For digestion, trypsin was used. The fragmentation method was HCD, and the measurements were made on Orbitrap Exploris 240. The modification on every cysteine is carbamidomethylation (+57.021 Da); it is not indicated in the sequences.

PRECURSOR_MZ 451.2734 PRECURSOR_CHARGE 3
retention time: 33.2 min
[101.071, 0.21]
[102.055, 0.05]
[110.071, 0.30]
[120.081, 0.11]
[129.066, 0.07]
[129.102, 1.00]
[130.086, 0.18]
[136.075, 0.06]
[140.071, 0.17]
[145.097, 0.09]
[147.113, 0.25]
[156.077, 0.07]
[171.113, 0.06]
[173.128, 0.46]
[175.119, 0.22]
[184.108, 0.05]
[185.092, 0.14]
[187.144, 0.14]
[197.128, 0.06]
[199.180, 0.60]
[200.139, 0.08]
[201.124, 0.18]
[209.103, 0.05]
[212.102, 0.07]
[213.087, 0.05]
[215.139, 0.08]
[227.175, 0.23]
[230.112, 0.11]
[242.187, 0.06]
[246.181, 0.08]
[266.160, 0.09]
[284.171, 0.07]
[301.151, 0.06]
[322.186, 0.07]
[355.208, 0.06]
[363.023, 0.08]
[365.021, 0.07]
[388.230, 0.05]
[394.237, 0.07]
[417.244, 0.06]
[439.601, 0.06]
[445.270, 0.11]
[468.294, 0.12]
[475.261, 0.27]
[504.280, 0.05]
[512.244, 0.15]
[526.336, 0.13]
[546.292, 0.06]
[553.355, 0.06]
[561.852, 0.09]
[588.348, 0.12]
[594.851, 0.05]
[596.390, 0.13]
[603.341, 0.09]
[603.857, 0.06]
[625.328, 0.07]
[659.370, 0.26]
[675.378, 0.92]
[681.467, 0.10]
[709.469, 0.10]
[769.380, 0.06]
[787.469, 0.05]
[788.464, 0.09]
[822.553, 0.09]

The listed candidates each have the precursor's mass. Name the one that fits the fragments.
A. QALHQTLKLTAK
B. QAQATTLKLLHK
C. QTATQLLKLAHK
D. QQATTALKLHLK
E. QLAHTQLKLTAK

Option C, QTATQLLKLAHK. In terms of matched b and y ions, the counts are 1 for A, 2 for B, 11 for C, 2 for D and 1 for E.

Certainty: firm
Annotation:
101.071 a1
110.071 immonium H
129.102 y1-H2O
130.086 y1-NH3
147.113 y1
212.102 b2-H2O
213.087 b2-NH3
230.112 b2
266.160 y2-H2O
284.171 y2
301.151 b3
322.186 int LAH
355.208 y3
445.270 parent-H2O^3
468.294 y4
512.244 b5-H2O
526.336 y9^2
561.852 y10^2
596.390 y5
603.857 y11-NH3^2
625.328 b6-H2O
709.469 y6
822.553 y7